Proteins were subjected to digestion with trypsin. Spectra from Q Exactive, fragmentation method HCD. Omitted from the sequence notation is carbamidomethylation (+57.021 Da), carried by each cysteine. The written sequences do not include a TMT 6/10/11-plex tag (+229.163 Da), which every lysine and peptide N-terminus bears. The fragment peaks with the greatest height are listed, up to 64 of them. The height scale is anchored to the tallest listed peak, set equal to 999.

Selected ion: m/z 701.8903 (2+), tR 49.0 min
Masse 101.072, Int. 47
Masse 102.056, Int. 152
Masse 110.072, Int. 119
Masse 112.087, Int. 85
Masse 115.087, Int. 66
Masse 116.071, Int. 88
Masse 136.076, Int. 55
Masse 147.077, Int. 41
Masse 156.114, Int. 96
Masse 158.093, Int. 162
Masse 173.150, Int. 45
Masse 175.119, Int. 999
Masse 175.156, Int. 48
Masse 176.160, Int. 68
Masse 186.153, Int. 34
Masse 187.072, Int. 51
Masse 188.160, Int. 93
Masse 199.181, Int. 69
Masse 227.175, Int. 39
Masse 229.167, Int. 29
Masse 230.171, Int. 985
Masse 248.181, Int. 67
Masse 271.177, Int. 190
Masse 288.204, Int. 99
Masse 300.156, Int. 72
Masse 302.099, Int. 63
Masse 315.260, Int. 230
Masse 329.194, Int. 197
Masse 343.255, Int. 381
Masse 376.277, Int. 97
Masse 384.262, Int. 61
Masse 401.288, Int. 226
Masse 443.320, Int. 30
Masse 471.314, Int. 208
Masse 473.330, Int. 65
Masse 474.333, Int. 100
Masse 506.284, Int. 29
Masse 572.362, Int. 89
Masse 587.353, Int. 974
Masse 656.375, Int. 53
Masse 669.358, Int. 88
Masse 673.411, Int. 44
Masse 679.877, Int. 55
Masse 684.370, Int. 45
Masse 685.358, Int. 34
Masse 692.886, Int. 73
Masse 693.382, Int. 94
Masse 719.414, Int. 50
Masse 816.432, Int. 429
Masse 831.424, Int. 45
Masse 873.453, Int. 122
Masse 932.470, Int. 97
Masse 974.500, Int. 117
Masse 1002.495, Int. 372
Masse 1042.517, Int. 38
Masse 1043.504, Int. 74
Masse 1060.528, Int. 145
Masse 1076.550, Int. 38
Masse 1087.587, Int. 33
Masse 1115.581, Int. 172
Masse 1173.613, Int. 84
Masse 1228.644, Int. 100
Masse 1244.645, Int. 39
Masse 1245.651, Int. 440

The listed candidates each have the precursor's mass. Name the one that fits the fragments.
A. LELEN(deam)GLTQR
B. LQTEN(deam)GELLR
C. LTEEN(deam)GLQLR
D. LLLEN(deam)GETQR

B.

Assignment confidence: firm
Ion assignments: y1 175.119, y2 288.204, y3 401.288, y5 587.353, y7 831.424, y8 932.470, y9 1060.528, b1 343.255, b2 471.314, b3 572.362, b5 816.432, b6 873.453, b7 1002.495, b8 1115.581, y1-NH3 158.093, y2-NH3 271.177, y3-NH3 384.262, y6-NH3 685.358, y9-H2O 1042.517, y9-NH3 1043.504, a1 315.260, a2 443.320, a7 974.500, a8 1087.587, precursor-H2O^2 692.886, precursor-NH3^2 693.382, GE internal 187.072, LL-CO internal 199.181, LL internal 227.175, GEL internal 300.156, EN(deam)G internal 302.099, immonium Q 101.072, immonium E 102.056, immonium R-NH3 112.087, tag ion 230.171